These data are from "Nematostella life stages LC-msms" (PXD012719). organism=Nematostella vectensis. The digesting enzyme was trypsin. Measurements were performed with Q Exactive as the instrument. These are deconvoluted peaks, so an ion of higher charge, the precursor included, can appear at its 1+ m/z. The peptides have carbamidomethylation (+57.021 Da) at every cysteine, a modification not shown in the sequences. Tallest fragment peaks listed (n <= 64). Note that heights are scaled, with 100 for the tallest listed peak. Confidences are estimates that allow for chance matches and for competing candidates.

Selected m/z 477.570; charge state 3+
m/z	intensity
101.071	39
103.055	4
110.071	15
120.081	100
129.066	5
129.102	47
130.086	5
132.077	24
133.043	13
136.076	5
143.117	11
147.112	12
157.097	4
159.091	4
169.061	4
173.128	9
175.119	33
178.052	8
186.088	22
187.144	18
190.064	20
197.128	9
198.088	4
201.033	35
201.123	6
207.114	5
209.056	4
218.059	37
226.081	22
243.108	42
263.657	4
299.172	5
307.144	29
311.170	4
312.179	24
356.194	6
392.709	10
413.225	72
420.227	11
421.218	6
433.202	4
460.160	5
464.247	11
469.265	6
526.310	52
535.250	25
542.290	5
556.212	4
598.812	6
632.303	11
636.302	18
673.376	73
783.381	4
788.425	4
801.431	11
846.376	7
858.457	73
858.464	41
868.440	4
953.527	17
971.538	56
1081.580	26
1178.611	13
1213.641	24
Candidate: GCNQLGQFLTHR
Probability: 99%
PTMs: only the fixed ones; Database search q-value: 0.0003; Protein: AP-2 complex subunit alpha (NEMVEDRAFT_v1g236331, A7RH33); Residues the ladder does not order: G1-C2, N3-Q4
Explained peaks:
mz,ion
175.119,y1
312.179,y2
413.225,y3
207.114,y3++
526.310,y4
263.657,y4++
673.376,y5
801.431,y6
858.457,y7
971.538,y8
1213.641,y10
218.059,b2
460.160,b4
392.709,y6-NH3++
421.218,y7-NH3++
953.527,y8-H2O
1081.580,y9-H2O
598.812,y10-NH3++
556.212,b5-NH3
190.064,a2
186.088,internal GQ
243.108,internal NQ
299.172,internal QLG
356.194,internal NQL
101.071,imm(Q)
110.071,imm(H)
120.081,imm(F)
133.043,imm(C(cam))